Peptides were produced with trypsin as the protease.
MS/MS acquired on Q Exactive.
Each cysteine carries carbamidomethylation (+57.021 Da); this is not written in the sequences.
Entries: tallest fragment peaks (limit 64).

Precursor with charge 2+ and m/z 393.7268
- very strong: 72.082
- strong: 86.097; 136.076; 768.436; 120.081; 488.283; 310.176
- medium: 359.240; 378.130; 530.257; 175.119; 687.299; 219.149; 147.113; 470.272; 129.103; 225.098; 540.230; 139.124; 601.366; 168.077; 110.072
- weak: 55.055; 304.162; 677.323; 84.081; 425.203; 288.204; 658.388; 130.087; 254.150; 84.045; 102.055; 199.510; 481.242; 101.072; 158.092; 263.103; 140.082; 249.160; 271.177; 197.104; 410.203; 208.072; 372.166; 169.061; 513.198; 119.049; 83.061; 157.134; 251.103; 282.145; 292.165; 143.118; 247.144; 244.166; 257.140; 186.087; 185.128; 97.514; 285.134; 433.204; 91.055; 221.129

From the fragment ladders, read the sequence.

The precursor is at m/z 393.7268, its charge is 2+, and its neutral mass is 785.439 Da.

y ions read from the C-terminal end; the starting point is water plus a proton (19.018):
y1 175.119: +156.101 = R
y2 288.204: +113.085 = L/I
y3 359.240: +71.036 = A
y4 488.283: +129.043 = E
y5 601.366: +113.083 = L/I
y6 658.388: +57.022 = G
How far from the last y ion to MH+? 128.06 = Q

The match is QGIEALR (calculated mass 785.440 Da). The ladders do not distinguish L from I.

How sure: confident, 99%
Fragment annotation: 175.12 y1 +R; 288.20 y2 +L; 359.24 y3 +A; 488.28 y4 +E; 601.37 y5 +I; 658.39 y6 +G; 186.09 b2 +QG; 470.27 y4-H2O; 168.08 b2-H2O; 169.06 b2-NH3; 282.15 b3-NH3; 410.20 b4-H2O; 481.24 b5-H2O; 101.07 a1; 158.09 a2; 271.18 a3; 84.05 immonium E-H2O; 86.10 immonium L/I; 102.06 immonium E